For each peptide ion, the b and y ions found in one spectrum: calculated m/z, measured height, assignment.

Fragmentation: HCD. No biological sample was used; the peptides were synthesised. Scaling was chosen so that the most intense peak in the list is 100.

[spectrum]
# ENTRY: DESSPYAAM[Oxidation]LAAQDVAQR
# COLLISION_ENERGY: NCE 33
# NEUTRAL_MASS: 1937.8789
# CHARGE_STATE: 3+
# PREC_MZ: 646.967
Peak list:
[175.1190, 48%] = y1
[245.0768, 62%] = b2
[303.1775, 8%] = y2
[332.1089, 12%] = b3
[374.2146, 27%] = y3
[473.2831, 36%] = y4
[559.7848, 2%] = y10++
[588.3100, 34%] = y5
[716.3686, 42%] = y6
[750.2941, 5%] = b7
[760.8799, 11%] = y14++
[787.4057, 100%] = y7
[821.3312, 10%] = b8
[858.4428, 68%] = y8
[968.3666, 11%] = b9
[971.5269, 35%] = y9
[1118.5623, 8%] = y10
[1189.5994, 10%] = y11
[1260.6365, 5%] = y12
[1423.6998, 4%] = y13

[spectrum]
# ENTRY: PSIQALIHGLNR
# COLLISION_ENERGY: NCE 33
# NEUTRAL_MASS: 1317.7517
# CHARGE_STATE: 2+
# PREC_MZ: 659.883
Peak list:
[175.1190, 11%] = y1
[185.0921, 48%] = b2
[289.1619, 7%] = y2
[298.1761, 18%] = b3
[355.2088, 1%] = y6++
[402.2459, 4%] = y3
[411.7509, 3%] = y7++
[426.2347, 25%] = b4
[447.2694, 7%] = y8++
[459.2638, 45%] = b9++
[459.2674, 45%] = y4
[497.2718, 25%] = b5
[511.2987, 9%] = y9++
[567.8408, 15%] = y10++
[596.3263, 89%] = y5
[610.3559, 17%] = b6
[611.3568, 19%] = y11++
[709.4104, 73%] = y6
[723.4399, 5%] = b7
[822.4944, 64%] = y7
[860.4988, 6%] = b8
[893.5316, 100%] = y8
[917.5203, 2%] = b9
[1021.5901, 87%] = y9
[1030.6044, 2%] = b10
[1134.6742, 21%] = y10
[1144.6473, 2%] = b11
[1221.7062, 25%] = y11

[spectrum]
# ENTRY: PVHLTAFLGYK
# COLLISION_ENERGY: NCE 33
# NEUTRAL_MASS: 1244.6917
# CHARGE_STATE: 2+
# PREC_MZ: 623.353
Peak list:
[147.1128, 59%] = y1
[197.1284, 13%] = b2
[310.1761, 28%] = y2
[310.1818, 28%] = b6++
[334.1874, 47%] = b3
[367.1976, 46%] = y3
[440.2580, 7%] = b8++
[447.2714, 9%] = b4
[480.2816, 27%] = y4
[525.2925, 100%] = y9++
[548.3191, 6%] = b5
[550.3004, 39%] = b10++
[574.8268, 5%] = y10++
[619.3562, 11%] = b6
[627.3501, 16%] = y5
[698.3872, 21%] = y6
[766.4246, 14%] = b7
[799.4349, 96%] = y7
[879.5087, 3%] = b8
[912.5189, 92%] = y8
[936.5302, 12%] = b9
[1049.5779, 34%] = y9
[1148.6462, 4%] = y10

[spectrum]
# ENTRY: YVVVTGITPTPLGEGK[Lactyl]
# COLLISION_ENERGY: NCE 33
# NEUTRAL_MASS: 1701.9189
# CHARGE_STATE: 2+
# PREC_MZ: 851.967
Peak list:
[263.1390, 100%] = b2
[362.2074, 55%] = b3
[405.1980, 6%] = y3
[461.2758, 7%] = b4
[462.2195, 23%] = y4
[672.3563, 90%] = y6
[773.4039, 8%] = y7
[870.4567, 86%] = y8
[971.5044, 65%] = y9
[1084.5885, 16%] = y10
[1141.6100, 42%] = y11
[1242.6576, 54%] = y12
[1341.7261, 23%] = y13
[1440.7944, 14%] = y14

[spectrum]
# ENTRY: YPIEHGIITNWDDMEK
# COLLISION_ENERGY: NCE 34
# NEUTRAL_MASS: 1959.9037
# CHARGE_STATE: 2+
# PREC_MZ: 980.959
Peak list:
[147.1128, 100%] = y1
[261.1234, 43%] = b2
[276.1554, 60%] = y2
[374.2074, 16%] = b3
[407.1959, 55%] = y3
[503.2500, 31%] = b4
[522.2228, 77%] = y4
[637.2498, 40%] = y5
[729.8377, 34%] = y12++
[823.3291, 22%] = y6
[899.4274, 23%] = y15++
[923.4985, 72%] = b8
[937.3720, 21%] = y7
[1024.5463, 34%] = b9
[1038.4197, 31%] = y8
[1138.5891, 32%] = b10
[1439.6954, 16%] = b12
[1458.6682, 30%] = y12
[1554.7223, 34%] = b13

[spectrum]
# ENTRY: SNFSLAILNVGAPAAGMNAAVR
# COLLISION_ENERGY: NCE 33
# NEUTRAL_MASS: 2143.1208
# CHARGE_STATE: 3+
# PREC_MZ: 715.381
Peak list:
[175.1190, 32%] = y1
[202.0822, 28%] = b2
[345.2245, 5%] = y3
[349.1506, 11%] = b3
[416.2616, 5%] = y4
[436.1827, 5%] = b4
[479.2504, 40%] = y10++
[514.7689, 4%] = y11++
[530.3045, 9%] = y5
[620.3038, 9%] = b6
[661.3450, 4%] = y6
[718.3665, 42%] = y7
[733.3879, 13%] = b7
[789.4036, 41%] = y8
[846.4720, 6%] = b8
[860.4407, 32%] = y9
[957.4935, 100%] = y10
[960.5149, 11%] = b9
[1028.5305, 5%] = y11
[1059.5834, 5%] = b10
[1085.5520, 34%] = y12
[1184.6205, 5%] = y13
[1298.6633, 5%] = y14

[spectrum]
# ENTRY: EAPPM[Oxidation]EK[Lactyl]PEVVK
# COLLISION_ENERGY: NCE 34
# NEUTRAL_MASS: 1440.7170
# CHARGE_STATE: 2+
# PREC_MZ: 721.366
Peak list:
[147.1128, 16%] = y1
[201.0870, 5%] = b2
[246.1812, 13%] = y2
[298.1397, 2%] = b3
[345.2496, 5%] = y3
[395.1925, 1%] = b4
[474.2922, 1%] = y4
[524.2732, 2%] = y8++
[571.3450, 16%] = y5
[572.7996, 29%] = y9++
[621.3259, 100%] = y10++
[771.4611, 6%] = y6
[900.5037, 6%] = y7
[1047.5391, 4%] = y8
[1144.5918, 17%] = y9
[1241.6447, 4%] = y10

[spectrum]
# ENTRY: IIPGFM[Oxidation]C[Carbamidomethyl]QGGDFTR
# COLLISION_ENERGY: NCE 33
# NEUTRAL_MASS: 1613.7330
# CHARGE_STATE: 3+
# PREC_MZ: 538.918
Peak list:
[175.1190, 20%] = y1
[227.1754, 5%] = b2
[276.1666, 4%] = y2
[423.2350, 31%] = y3
[538.2620, 100%] = y4
[595.2834, 5%] = y5
[652.3049, 16%] = y6
[780.3635, 3%] = y7
[1291.5194, 1%] = y11

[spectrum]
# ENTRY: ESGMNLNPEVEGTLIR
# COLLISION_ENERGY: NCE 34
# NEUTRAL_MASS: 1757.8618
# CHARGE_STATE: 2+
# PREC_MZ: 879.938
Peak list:
[175.1190, 21%] = y1
[217.0819, 2%] = b2
[274.1034, 9%] = b3
[288.2030, 4%] = y2
[401.2871, 2%] = y3
[519.1868, 2%] = b5
[559.3562, 14%] = y5
[632.2708, 3%] = b6
[688.3988, 7%] = y6
[787.4672, 9%] = y7
[916.5098, 4%] = y8
[1013.5626, 100%] = y9
[1127.6055, 37%] = y10
[1240.6896, 10%] = y11
[1354.7325, 11%] = y12

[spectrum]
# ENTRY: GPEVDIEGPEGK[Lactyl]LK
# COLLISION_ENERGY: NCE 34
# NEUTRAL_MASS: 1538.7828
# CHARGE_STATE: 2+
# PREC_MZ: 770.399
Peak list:
[147.1128, 72%] = y1
[155.0815, 53%] = b2
[260.1969, 9%] = y2
[284.1241, 100%] = b3
[383.1925, 10%] = b4
[498.2195, 15%] = b5
[517.3344, 17%] = y4
[743.4298, 23%] = y6
[800.4512, 70%] = y7
[929.4938, 54%] = y8
[1042.5779, 33%] = y9
[1157.6049, 96%] = y10
[1256.6732, 18%] = y11

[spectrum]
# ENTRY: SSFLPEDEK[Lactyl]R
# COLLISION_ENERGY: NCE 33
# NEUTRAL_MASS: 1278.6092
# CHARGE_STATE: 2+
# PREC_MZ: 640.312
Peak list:
[175.0713, 2%] = b2
[175.1190, 4%] = y1
[322.1397, 15%] = b3
[375.2350, 5%] = y2
[423.2036, 18%] = y6++
[435.2238, 1%] = b4
[479.7456, 1%] = y7++
[504.2776, 6%] = y3
[619.3046, 7%] = y4
[748.3472, 7%] = y5
[845.4000, 100%] = y6
[958.4840, 9%] = y7
[1105.5524, 3%] = y8

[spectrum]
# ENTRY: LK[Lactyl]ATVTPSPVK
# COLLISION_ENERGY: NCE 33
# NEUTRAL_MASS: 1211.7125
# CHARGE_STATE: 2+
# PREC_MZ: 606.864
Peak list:
[147.1128, 6%] = y1
[246.1812, 1%] = y2
[314.2074, 34%] = b2
[343.2340, 20%] = y3
[385.2445, 12%] = b3
[430.2660, 4%] = y4
[486.2922, 2%] = b4
[527.3188, 34%] = y5
[550.3215, 4%] = y10++
[585.3607, 1%] = b5
[628.3665, 18%] = y6
[686.4083, 1%] = b6
[727.4349, 11%] = y7
[828.4825, 34%] = y8
[899.5197, 100%] = y9
[1099.6357, 8%] = y10